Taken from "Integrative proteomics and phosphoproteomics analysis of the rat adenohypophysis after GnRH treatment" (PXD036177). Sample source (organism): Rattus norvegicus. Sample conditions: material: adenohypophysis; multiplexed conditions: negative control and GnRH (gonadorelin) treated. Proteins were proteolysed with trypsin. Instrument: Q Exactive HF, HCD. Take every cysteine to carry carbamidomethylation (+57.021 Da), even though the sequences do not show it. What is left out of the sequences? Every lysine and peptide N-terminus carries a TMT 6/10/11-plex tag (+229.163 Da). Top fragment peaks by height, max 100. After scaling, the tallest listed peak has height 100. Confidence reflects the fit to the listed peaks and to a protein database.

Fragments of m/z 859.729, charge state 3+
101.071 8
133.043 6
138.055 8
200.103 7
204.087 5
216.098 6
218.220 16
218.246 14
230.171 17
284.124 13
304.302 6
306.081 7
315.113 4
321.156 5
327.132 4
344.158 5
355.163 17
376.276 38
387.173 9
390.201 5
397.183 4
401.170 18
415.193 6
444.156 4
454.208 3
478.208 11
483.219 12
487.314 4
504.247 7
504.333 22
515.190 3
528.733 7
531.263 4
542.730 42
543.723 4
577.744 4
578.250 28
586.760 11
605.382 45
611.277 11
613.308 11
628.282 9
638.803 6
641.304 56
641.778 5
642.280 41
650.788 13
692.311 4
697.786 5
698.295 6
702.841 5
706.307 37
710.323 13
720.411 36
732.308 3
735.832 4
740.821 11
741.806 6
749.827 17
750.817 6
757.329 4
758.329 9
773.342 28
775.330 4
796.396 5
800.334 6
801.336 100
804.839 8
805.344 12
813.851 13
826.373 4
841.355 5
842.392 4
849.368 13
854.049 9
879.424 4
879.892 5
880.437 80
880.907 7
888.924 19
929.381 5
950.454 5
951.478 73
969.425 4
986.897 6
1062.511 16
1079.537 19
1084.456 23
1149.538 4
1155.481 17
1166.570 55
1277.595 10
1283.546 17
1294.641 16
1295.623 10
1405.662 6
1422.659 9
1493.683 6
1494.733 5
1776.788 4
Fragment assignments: b5 = 801.34; y5 = 880.44; y6 = 951.48; b4 = 641.30; y8 = 1166.57; y3 = 605.38; b8^2+ = 542.73; b10^2+ = 642.28; y1 = 376.28; b11^2+ = 706.31; y4 = 720.41; a5 = 773.34; b9^2+ = 578.25; b8 = 1084.46; y2 = 504.33; y7 = 1079.54; y14^2+ = 888.92; b5^2+ = 401.17; tag ion = 230.17; b12^2+ = 749.83; b9 = 1155.48; b10 = 1283.55; int(PGEA) = 355.16; y7-NH3 = 1062.51; y9 = 1294.64; int(PGE) = 284.12; b13^2+ = 813.85; b14^2+ = 849.37; int(PGEAQ) = 483.22; b13-NH3^2+ = 805.34; b12-H2O^2+ = 740.82; a4 = 613.31; int(PGEAQQ) = 611.28; b7^2+ = 478.21; y9-NH3 = 1277.60; prec-NH3^3+ = 854.05; immonium Q = 101.07; b13-H2O^2+ = 804.84; b3 = 504.25; int(AQ) = 200.10; immonium C(cam) = 133.04; int(AQQS) = 415.19; y10-NH3 = 1405.66; int(QS) = 216.10; b16^2+ = 986.90; b11-NH3^2+ = 697.79; y10-H2O^2+ = 702.84; b1 = 390.20; int(QQS) = 344.16; b4^2+ = 321.16; b15^2+ = 929.38; int(CPGE) = 444.16; y8-NH3 = 1149.54; y2-NH3 = 487.31; y7-H2O^2+ = 531.26; int(CPG) = 315.11
Candidates, best first:
#1 CGGHCPGEAQQSQACDTQK (prob. 99%)
Modifications: only the fixed ones
Molecular formula: C96[13C]8H167N31[15N]2O37S3
Calculated monoisotopic mass: 2576.1572 Da
Explained intensity: 80%
Bond coverage: 16 of 18
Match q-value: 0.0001
Observed mass: 2576.165 Da